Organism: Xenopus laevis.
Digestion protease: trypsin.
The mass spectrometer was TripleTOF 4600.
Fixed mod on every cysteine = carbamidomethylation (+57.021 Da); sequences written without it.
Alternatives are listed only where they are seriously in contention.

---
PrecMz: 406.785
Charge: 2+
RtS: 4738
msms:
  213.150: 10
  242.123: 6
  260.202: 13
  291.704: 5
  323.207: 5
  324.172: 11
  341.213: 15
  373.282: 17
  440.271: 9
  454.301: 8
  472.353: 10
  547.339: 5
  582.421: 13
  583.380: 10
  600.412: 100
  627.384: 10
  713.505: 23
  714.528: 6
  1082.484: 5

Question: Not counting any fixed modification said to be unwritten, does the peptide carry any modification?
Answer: No modifications to list.

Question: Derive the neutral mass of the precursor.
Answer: 811.555 Da, i.e. (m/z − 1.00728) × 2.

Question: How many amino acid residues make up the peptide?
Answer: A total of 7 residues.

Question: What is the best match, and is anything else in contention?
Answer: VLQVLIK
Match probability: 0.98

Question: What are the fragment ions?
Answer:
260.202  y2
323.207  b3-H2O
341.213  b3
373.282  y3
472.353  y4
583.380  y5-NH3
600.412  y5
713.505  y6

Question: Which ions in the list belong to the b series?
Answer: b3.

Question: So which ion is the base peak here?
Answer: m/z 600.412 represents y5, namely the last 5 residues (QVLIK), charge 1+.

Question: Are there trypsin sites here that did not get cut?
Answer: No.